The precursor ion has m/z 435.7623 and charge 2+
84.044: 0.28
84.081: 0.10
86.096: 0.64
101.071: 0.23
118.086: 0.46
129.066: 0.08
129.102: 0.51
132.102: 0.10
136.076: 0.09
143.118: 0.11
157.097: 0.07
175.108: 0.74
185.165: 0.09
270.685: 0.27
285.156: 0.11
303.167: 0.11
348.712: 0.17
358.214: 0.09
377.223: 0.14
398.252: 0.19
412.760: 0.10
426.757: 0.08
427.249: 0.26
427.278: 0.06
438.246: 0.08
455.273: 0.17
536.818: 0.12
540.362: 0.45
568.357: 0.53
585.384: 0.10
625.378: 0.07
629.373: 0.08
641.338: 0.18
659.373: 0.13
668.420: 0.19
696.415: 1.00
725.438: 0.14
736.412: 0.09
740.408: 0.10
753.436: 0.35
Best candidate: AGIRGIQGV [confident, 99%]
Calculated monoisotopic mass: 869.5083 Da | Mass error: +2.0 ppm | Explained intensity: 75% | Bonds covered: 7 of 8 | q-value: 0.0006 | Protein's organism: Homo sapiens | Order not shown by the fragments: A1-G2
Peak labels: 84.044 is imm Q-NH3 | 86.096 is imm L/I | 101.071 is a_2 | 118.086 is y_1 | 129.066 is b_2 | 157.097 is y_2-H2O | 175.108 is y_2 | 285.156 is y_3-H2O | 303.167 is y_3 | 348.712 is b_7(2+) | 377.223 is b_8(2+) | 398.252 is b_4 | 426.757 is precursor-H2O(2+) | 427.249 is precursor-NH3(2+) | 427.278 is a_5 | 438.246 is b_5-NH3 | 455.273 is b_5 | 540.362 is a_6 | 568.357 is b_6 | 629.373 is y_6 | 668.420 is a_7 | 696.415 is b_7 | 725.438 is y_7-NH3 | 736.412 is b_8-NH3 | 753.436 is b_8

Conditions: Species of origin: Homo sapiens. Recorded for this sample: run type: fraction series; strain: SK-N-MC expressing HLA-A*02:01; material: cells; health: Ewing sarcoma; treatment: interferon gamma; dose: 100 IU/mL; time: 24 h; extract: HLA class I peptides (bb7.2 immunoprecipitation); fraction: 6. Protease treatment was omitted before the peptides were measured. The spectra come from Orbitrap Fusion, and fragmentation was by HCD.